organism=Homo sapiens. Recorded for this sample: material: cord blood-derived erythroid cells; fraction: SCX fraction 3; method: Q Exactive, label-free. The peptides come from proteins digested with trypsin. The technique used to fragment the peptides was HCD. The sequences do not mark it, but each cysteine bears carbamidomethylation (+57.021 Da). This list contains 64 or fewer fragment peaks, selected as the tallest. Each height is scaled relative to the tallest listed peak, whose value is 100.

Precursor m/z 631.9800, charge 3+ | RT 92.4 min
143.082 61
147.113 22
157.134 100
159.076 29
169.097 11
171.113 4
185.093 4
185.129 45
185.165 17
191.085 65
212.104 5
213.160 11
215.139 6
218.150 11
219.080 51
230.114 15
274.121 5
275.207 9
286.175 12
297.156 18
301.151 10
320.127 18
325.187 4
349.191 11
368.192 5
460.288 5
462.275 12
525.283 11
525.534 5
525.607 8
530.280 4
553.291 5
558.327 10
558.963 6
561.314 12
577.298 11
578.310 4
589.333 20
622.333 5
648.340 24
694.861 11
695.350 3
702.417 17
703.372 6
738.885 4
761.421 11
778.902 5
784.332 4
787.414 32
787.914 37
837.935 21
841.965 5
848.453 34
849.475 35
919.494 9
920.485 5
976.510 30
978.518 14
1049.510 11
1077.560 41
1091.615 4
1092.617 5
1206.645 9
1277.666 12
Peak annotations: 147.113 -> y1+; 275.207 -> y2+; 460.288 -> y4+; 589.333 -> y5+; 702.417 -> y6+; 849.475 -> y7+; 978.518 -> y8+; 1091.615 -> y9+; 1206.645 -> y10+; 1277.666 -> y11+; 703.372 -> y12++; 738.885 -> y13++; 787.414 -> y14++; 525.283 -> y14+++; 837.935 -> y15++; 558.963 -> y15+++; 219.080 -> b2+; 320.127 -> b3+; 694.861 -> y12-NH3++; 778.902 -> y14-NH3++; 784.332 -> b8-H2O+; 191.085 -> a2+; 297.156 -> int PAQ; 368.192 -> int PAQA; 787.914 -> y14++ isotope; 1092.617 -> y9+ isotope
Possible sequences:
* SMTPAQADLEFLENAKK as its M+1 isotope	very likely
Mods: none; Calculated monoisotopic mass: 1891.9350 Da; Backbone bonds with an ion: 14 of 16; Taxon: Homo sapiens; Measured neutral mass: 1892.918 Da (M+1 peak); Order not shown by the fragments: S1-M2, N14-A15